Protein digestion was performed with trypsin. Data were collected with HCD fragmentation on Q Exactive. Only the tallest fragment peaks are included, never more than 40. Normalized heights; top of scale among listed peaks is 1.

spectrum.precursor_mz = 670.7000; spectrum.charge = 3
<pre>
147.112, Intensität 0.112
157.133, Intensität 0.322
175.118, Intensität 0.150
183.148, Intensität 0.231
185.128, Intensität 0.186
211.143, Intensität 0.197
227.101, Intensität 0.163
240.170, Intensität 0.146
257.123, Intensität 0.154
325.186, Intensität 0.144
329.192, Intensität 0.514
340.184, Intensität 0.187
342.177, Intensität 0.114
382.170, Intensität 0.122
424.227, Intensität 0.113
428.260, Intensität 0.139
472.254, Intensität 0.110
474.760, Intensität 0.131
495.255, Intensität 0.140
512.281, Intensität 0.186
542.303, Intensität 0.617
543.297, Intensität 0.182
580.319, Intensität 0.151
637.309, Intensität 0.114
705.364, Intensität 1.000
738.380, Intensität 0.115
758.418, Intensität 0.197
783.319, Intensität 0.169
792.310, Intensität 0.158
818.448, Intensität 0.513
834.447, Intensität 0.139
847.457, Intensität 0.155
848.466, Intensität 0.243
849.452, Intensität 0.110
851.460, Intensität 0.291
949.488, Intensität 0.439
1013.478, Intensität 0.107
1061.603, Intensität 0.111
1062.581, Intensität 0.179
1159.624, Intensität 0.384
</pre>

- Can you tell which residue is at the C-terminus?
  R, arginine.

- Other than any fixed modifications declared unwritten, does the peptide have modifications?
  No, nothing to report.

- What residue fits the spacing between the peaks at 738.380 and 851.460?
  Subtraction gives 113.080, which matches the residue mass of leucine or isoleucine (L/I) (113.084).

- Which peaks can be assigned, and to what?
  175.118 = y1 +R; 329.192 = y3 +PG; 428.260 = y4 +V; 542.303 = y5 +N; 705.364 = y6 +Y; 818.448 = y7 +L; 949.488 = y8 +M; 1062.581 = y9 +L; 1159.624 = y10 +P; 580.319 = y10²⁺; 185.128 = b2 +AI; 512.281 = b6; 738.380 = b8 +PE; 851.460 = b9 +L; 1061.603 = b11 +PL; 495.255 = b6-NH3; 157.133 = a2; 183.148 = internal LP-CO; 211.143 = internal LP; 227.101 = internal PE; 257.123 = internal ANA; 340.184 = internal PEL

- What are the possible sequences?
  AIANAAPELPLMLYNVPGR
Confidence: 0.99
Could also be: none found

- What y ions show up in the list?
  y1, y3, y4, y5, y6, y7, y8, y9 and y10.

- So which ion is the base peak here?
  m/z 705.364 is labelled y6, which refers to the last 6 residues (YNVPGR), charge 1+.

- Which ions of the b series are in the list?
  b2, b6, b8, b9 and b11.

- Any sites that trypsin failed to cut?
  It has none.